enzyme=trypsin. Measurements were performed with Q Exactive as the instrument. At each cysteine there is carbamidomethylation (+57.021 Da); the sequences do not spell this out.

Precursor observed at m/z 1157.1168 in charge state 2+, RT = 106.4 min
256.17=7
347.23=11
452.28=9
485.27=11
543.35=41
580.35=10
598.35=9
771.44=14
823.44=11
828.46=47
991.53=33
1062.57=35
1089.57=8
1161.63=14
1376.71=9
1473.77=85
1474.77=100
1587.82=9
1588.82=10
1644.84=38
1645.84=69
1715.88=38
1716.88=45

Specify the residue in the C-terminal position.
K (lysine).

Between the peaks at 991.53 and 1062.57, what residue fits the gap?
Spacing 71.04 -> alanine (A), residue mass 71.04.

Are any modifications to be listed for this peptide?
No, none to report.

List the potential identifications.
ALAQTLAGNPSQVAYGPMPVTVK (prob. 99%)

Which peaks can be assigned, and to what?
347.23 y_3 +TVK, 543.35 y_5 +PV, 771.44 y_7 +PM, 828.46 y_8 +G, 991.53 y_9 +Y, 1062.57 y_10 +A, 1161.63 y_11 +V, 1376.71 y_13 +SQ, 1473.77 y_14 +P, 1587.82 y_15 +N, 1644.84 y_16 +G, 1715.88 y_17 +A, 256.17 b_3 +ALA, 485.27 b_5 +QT, 598.35 b_6 +L, 580.35 b_6-H2O, 823.44 b_9-NH3, 1474.77 y_14 isotope, 1588.82 y_15 isotope, 1645.84 y_16 isotope, 1716.88 y_17 isotope

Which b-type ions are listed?
b3, b5 and b6.

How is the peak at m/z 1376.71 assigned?
Identity of m/z 1376.71: y_13 - the last 13 residues (SQVAYGPMPVTVK), charge 1+.

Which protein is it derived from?
Rubredoxin-NAD(+) reductase (alkT, Q9HTK9), residues 298 to 320.

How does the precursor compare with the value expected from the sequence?
The error is -0.3 ppm, given a calculated m/z of 1157.1172.